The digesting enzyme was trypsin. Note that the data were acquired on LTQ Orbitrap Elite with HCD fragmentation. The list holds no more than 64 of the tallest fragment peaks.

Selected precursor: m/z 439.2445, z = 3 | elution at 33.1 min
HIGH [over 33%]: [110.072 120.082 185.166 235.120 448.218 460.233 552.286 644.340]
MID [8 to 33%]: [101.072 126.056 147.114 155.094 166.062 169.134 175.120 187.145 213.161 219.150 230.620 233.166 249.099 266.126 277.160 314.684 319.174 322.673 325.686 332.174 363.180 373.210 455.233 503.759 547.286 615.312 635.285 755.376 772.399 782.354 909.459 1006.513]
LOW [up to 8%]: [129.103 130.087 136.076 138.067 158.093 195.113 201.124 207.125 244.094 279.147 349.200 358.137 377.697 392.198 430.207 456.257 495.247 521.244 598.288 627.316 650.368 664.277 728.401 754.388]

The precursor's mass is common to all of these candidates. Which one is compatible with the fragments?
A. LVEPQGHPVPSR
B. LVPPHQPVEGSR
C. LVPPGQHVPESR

Option B. b and y ion matches: 3 for A, 13 for B and 7 for C.

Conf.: confident, 99%
Matched peaks: 101.07 [immonium Q] | 110.07 [immonium H] | 158.09 [y(1)-NH3] | 175.12 [y(1)] | 185.17 [a(2)] | 195.11 [internal PP] | 207.13 [internal PH-CO] | 213.16 [b(2)] | 235.12 [internal PH] | 266.13 [internal HQ] | 319.17 [y(3)] | 322.67 [y(6)++] | 332.17 [internal PPH] | 363.18 [internal PHQ] | 377.70 [y(7)-H2O++] | 430.21 [y(4)-H2O] | 448.22 [y(4)] | 455.23 [y(8)++] | 460.23 [internal PPHQ] | 495.25 [y(9)-NH3++] | 503.76 [y(9)++] | 547.29 [y(5)] | 552.29 [y(10)++] | 627.32 [y(6)-NH3] | 644.34 [y(6)] | 754.39 [y(7)-H2O] | 755.38 [y(7)-NH3] | 772.40 [y(7)] | 909.46 [y(8)] | 1006.51 [y(9)]